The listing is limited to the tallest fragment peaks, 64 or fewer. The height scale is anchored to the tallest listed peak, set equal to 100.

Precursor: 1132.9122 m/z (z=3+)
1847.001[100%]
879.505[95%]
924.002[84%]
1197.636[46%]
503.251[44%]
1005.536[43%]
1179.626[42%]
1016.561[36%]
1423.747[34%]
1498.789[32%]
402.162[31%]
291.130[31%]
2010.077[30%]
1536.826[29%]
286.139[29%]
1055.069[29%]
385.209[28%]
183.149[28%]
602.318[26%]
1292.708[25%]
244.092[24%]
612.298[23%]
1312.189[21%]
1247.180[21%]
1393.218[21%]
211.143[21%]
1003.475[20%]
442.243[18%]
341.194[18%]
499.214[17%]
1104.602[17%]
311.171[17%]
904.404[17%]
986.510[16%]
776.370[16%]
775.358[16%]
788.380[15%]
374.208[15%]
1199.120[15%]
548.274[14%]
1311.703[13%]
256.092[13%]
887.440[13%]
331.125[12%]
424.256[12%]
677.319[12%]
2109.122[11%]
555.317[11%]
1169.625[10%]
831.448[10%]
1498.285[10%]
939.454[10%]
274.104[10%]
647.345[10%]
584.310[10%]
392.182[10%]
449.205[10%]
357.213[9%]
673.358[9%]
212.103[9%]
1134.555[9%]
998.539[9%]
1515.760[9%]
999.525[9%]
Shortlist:
1. ASDQPIYEVGEVVYPNVIMIYHPQVITHGK | high
Modifications: none
Chemical formula: C156H238N38O45S
Mass error: -2.2 ppm
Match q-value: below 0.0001
From protein: Ferredoxin oxidoreductase gamma subunit (forG2, O67231)
Precursor neutral mass: 3395.715 Da
Order not shown by the fragments: A1-D3, G10-E11, P15-V17, P23-I26, H28-K30
Peak labels:
  341.194 y3+ +HGK
  442.243 y4+ +T
  879.505 y8+
  1016.561 y9+ +H
  1179.626 y10+ +Y
  1292.708 y11+ +I
  1423.747 y12+ +M
  1536.826 y13+ +I
  1847.001 y16+ +PNV
  924.002 y16++
  2010.077 y17+ +Y
  1005.536 y17++
  2109.122 y18+ +V
  1055.069 y18++
  1104.602 y19++ +V
  1197.636 y21++ +GE
  1247.180 y22++ +V
  1311.703 y23++ +E
  1393.218 y24++ +Y
  1498.285 y26++ +PI
  274.104 b3+ +ASD
  402.162 b4+ +Q
  499.214 b5+ +P
  612.298 b6+ +I
  775.358 b7+ +Y
  904.404 b8+ +E
  1003.475 b9+ +V
  999.525 y9-NH3+
  256.092 b3-H2O+
  183.149 int(PI-CO)
  211.143 int(PI)
  212.103 int(PN)
  244.092 int(DQ)
  286.139 int(EVG)
  311.171 int(PNV)
  331.125 int(SDQ)
  374.208 int(PIY)
  385.209 int(VGEV)
  392.182 int(YEV)
  424.256 int(PNVI)
  449.205 int(YEVG)
  503.251 int(PIYE)
  602.318 int(PIYEV)
  1498.789 y26++ iso1

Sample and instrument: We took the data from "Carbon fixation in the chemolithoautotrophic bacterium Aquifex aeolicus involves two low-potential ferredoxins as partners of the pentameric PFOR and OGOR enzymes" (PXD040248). organism=Aquifex aeolicus. Experimental condition: strain: VF5; material: cells; medium: SME mineral medium with thiosulfate under H2/CO2; time: late exponential phase; extract: total protein extract (5% SDS), S-Trap digestion. Cleaved with trypsin. The spectra come from Q Exactive, and fragmentation was by HCD.